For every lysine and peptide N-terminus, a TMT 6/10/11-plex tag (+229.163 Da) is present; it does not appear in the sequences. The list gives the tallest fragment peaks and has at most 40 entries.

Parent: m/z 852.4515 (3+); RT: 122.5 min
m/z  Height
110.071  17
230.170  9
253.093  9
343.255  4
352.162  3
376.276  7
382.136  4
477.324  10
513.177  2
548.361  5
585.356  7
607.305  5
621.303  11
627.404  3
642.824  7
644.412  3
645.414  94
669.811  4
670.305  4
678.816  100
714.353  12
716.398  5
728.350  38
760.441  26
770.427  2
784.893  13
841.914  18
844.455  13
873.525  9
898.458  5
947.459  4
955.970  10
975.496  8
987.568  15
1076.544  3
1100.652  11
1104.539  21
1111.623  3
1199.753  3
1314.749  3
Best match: LGANMQMEHDVLNIDPATK (0.99)
Modifications: only the fixed ones | Share of listed intensity explained: 93% | Backbone bonds with an ion: 16 of 18 | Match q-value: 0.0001 | Neutral mass: 2554.333 Da | Order taken from the database: G2-N4
Peak labels:
110.071: immonium H
230.170: whole tag
253.093: int. HD
343.255: b(1)
352.162: int. HDV
376.276: y(1)
382.136: int. EHD
477.324: y(2)
513.177: int. MEHD
548.361: y(3)
585.356: b(4)
621.303: b(9)^2
627.404: y(4)-H2O
645.414: y(4)
669.811: b(10)-H2O^2
670.305: b(10)-NH3^2
678.816: b(10)^2
716.398: b(5)
728.350: b(11)^2
760.441: y(5)
784.893: b(12)^2
841.914: b(13)^2
844.455: b(6)
873.525: y(6)
898.458: b(14)^2
947.459: b(15)-NH3^2
955.970: b(15)^2
975.496: b(7)
987.568: y(7)
1076.544: a(8)
1100.652: y(8)
1104.539: b(8)
1314.749: y(10)

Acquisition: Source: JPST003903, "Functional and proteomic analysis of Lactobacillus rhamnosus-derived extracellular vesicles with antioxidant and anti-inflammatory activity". Sample from Lacticaseibacillus rhamnosus. Sample details: strain: BS-Pro-8 (KCTC 15876BP); material: bacterial vesicles (extracellular vesicles and cell-derived vesicles, pooled); method: TMT 6-plex, nano-LC C18, Orbitrap Exploris 480; tmt channels: extracellular vesicles and cell-derived vesicles. The digestion used trypsin. The experiment used HCD for fragmentation.